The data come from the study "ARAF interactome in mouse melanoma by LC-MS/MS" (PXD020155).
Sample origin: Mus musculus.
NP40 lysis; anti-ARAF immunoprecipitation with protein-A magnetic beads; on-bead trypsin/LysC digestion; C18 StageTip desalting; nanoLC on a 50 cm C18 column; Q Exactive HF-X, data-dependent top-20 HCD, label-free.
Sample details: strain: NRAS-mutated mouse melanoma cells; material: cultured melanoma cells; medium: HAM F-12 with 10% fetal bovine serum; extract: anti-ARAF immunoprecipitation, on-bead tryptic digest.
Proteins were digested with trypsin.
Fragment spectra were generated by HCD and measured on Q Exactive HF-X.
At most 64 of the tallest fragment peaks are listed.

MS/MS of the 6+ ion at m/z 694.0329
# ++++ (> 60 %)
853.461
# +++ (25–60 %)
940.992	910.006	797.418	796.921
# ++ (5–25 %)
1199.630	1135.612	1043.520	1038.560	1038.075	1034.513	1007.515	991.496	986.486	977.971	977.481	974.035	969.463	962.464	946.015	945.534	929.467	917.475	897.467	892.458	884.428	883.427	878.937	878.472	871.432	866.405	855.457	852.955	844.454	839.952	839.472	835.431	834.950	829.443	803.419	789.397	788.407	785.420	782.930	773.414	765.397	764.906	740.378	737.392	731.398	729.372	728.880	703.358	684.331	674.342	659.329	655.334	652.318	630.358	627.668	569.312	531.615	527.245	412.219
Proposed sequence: LFKPHQAPARMDSLLIAGQINTYCQNIKEFTAQNLGK [strong, 90%]
Mods: none | Precursor mass error: +0.7 ppm | Explained intensity: 56% | Cleavages seen: 16 of 36 | Protein match: Eukaryotic translation initiation factor 3 subunit H (Eif3h, Q91WK2) | Observed mass: 4158.154 Da
Marked peaks: b15++ 853.461 | y14++ 797.418 | b14++ 796.921 | b16++ 910.006 | y17++ 986.486 | y15++ 878.937 | y17-NH3++ 977.971 | y16++ 929.467 | y9+ 1007.515 | y7+ 731.398 | y8+ 878.472 | b15+++ 569.312 | y10+ 1135.612 | y17-H2O++ 977.481 | b13++ 740.378 | y18-NH3++ 1034.513 | b14-NH3++ 788.407 | b18++ 974.035 | b15-H2O++ 844.454 | y6+ 630.358 | y13-NH3++ 737.392 | b19++ 1038.075 | b17++ 945.534 | b14+++ 531.615